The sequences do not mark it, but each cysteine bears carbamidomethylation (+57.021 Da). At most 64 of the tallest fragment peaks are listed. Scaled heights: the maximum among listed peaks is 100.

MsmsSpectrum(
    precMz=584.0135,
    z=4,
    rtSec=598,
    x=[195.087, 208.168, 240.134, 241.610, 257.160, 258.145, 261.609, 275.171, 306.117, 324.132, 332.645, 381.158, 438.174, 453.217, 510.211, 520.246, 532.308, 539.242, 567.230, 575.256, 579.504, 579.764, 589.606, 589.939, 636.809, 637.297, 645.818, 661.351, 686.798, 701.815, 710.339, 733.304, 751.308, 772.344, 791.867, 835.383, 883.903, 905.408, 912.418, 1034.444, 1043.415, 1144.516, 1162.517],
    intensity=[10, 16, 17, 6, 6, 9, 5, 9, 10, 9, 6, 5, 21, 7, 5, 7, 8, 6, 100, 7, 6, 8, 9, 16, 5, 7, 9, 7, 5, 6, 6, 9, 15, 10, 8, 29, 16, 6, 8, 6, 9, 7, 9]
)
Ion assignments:
275.171 y2 +QK
532.308 y4 +EK
661.351 y5 +E
905.408 y7 +DE
453.217 y7++
1034.444 y8 +E
1162.517 y9 +Q
645.818 y10++ +K
710.339 y11++ +E
791.867 y12++ +Y
835.383 y13++ +S
883.903 y14++ +P
589.606 y14+++
912.418 y15++ +G
195.087 b2 +HG
324.132 b3 +E
510.211 b4 +W
567.230 b5 +G
332.645 b6++ +P
751.308 b7 +S
1043.415 b9 +YE
257.160 y2-H2O
258.145 y2-NH3
1144.516 y9-H2O
636.809 y10-H2O++
637.297 y10-NH3++
701.815 y11-NH3++
306.117 b3-H2O
733.304 b7-H2O
579.504 prec-H2O++++
579.764 prec-NH3++++
589.939 y14+++ isotope
Putative IDs:
1. HGEWGPSYEKQEDEEEKQK: 99%
Mods: none | Molecular formula: C100H145N27O38 | Monoisotopic mass: 2332.0244 Da | Error: +0.2 ppm | Intensity explained: 78% | Precursor neutral mass: 2332.025 Da

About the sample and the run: Proteins were digested with trypsin. Measured on Q Exactive HF (HCD).